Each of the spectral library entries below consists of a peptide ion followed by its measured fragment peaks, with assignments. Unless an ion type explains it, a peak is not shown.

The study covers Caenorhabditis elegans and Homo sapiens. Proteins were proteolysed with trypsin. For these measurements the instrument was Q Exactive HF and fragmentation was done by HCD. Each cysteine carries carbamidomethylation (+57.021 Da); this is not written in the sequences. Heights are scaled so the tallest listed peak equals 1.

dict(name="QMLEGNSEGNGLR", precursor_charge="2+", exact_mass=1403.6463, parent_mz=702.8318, ms2=[(903.429, 1.000, "y9"), (1145.555, 0.751, "y11"), (693.823, 0.672, "precursor-H2O^2"), (1032.469, 0.666, "y10"), (260.107, 0.453, "b2"), (516.289, 0.414, "y5"), (242.096, 0.399, "b2-H2O"), (232.112, 0.395, "a2"), (175.119, 0.325, "y1"), (732.365, 0.278, "y7"), (886.408, 0.276, "y9-NH3"), (373.190, 0.262, "b3"), (217.081, 0.233, "int(SE)"), (356.164, 0.227, "b3-NH3"), (243.134, 0.204, "int(LE)"), (215.138, 0.201, "int(LE-CO)"), (101.071, 0.194, "a1"), (645.326, 0.183, "y6"), (1014.462, 0.168, "y10-H2O"), (846.399, 0.150, "y8"), (102.055, 0.143, "immonium E"), (202.083, 0.142, "int(NS)"), (484.221, 0.120, "b4-H2O"), (189.087, 0.119, "int(SE-CO)"), (243.078, 0.114, "b2-NH3"), (331.125, 0.113, "int(NSE)"), (345.223, 0.106, "y3")])
Posterior probability: 99%

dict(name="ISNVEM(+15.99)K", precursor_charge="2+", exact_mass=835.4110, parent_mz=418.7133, ms2=[(86.097, 1.000, "immonium L/I"), (173.129, 0.495, "a2"), (72.081, 0.427, "immonium V"), (129.103, 0.369, "y1-H2O"), (147.113, 0.335, "y1"), (201.124, 0.219, "b2"), (84.081, 0.176, "immonium K-NH3"), (130.087, 0.159, "y1-NH3"), (659.337, 0.134, "y6-CH4SO"), (294.148, 0.117, "y2"), (572.305, 0.109, "y5-CH4SO"), (636.306, 0.107, "y5"), (87.056, 0.093, "immonium N"), (723.334, 0.092, "y6"), (102.055, 0.089, "immonium E"), (230.151, 0.065, "y2-CH4SO"), (183.113, 0.065, "b2-H2O"), (84.045, 0.064, "immonium E-H2O"), (186.124, 0.057, "int(NV-CO)"), (202.083, 0.056, "int(SN)"), (405.181, 0.053, "y3-H2O"), (214.118, 0.043, "int(NV)"), (423.191, 0.033, "y3")])
Posterior probability: 98%

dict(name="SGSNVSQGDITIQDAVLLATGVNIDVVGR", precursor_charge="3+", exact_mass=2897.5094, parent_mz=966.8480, ms2=[(928.524, 1.000, "y9"), (1100.603, 0.839, "y11"), (1029.573, 0.785, "y10"), (1213.686, 0.442, "y12"), (772.427, 0.340, "y7"), (445.204, 0.339, "b5"), (430.276, 0.314, "y4"), (1159.553, 0.264, "b12"), (871.493, 0.256, "y8"), (232.140, 0.249, "y2"), (1046.472, 0.227, "b11"), (1473.669, 0.225, "b15"), (1141.550, 0.218, "b12-H2O"), (331.211, 0.208, "y3"), (315.128, 0.193, "int(QDA)"), (1326.771, 0.180, "y13"), (346.134, 0.160, "b4"), (945.420, 0.146, "b10"), (660.292, 0.134, "b7"), (1082.589, 0.127, "y11-H2O"), (545.296, 0.116, "y5"), (428.171, 0.114, "b5-NH3"), (298.211, 0.110, "int(LLA)"), (328.122, 0.105, "b4-H2O"), (258.145, 0.094, "int(TGV)")])
Posterior probability: 99%

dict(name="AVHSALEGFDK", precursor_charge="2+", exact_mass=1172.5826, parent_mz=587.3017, ms2=[(110.072, 1.000, "immonium H"), (86.097, 0.572, "immonium L/I"), (147.113, 0.532, "y1"), (129.103, 0.524, "y1-H2O"), (502.246, 0.427, "y9^2"), (120.081, 0.412, "immonium F"), (866.428, 0.312, "y8"), (84.081, 0.276, "immonium K-NH3"), (130.086, 0.265, "y1-NH3"), (143.118, 0.260, "a2"), (262.139, 0.243, "y2"), (308.171, 0.242, "b3"), (493.243, 0.208, "y9-H2O^2"), (466.230, 0.200, "y4"), (290.159, 0.162, "b3-H2O"), (779.403, 0.148, "y7"), (595.281, 0.115, "y5"), (102.055, 0.103, "immonium E"), (171.113, 0.091, "b2"), (448.230, 0.084, "b5-H2O"), (409.212, 0.082, "y3"), (708.358, 0.075, "b7"), (84.045, 0.071, "immonium E-H2O")])
Posterior probability: 99%

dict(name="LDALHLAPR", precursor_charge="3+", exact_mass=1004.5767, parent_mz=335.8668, ms2=[(86.097, 1.000, "immonium L/I"), (110.072, 0.514, "immonium H"), (297.180, 0.384, "y5^2"), (456.293, 0.303, "y4"), (343.209, 0.167, "y3"), (593.353, 0.165, "y5"), (175.119, 0.149, "y1"), (251.150, 0.106, "int(LH)"), (70.066, 0.093, "immonium P"), (187.072, 0.092, "int(DA)"), (272.171, 0.079, "y2"), (223.156, 0.077, "int(LH-CO)"), (255.145, 0.074, "y2-NH3"), (159.077, 0.059, "int(DA-CO)"), (322.188, 0.054, "int(ALH)"), (157.134, 0.047, "int(AL-CO)"), (201.124, 0.046, "a2"), (353.722, 0.036, "y6^2"), (437.213, 0.035, "int(DALH)"), (446.754, 0.034, "y8^2"), (389.240, 0.032, "y7^2"), (112.088, 0.023, "immonium R-NH3"), (706.435, 0.020, "y6"), (326.180, 0.020, "y3-NH3"), (185.128, 0.017, "int(AL)"), (158.093, 0.017, "y1-NH3"), (88.040, 0.017, "immonium D")])
Posterior probability: 99%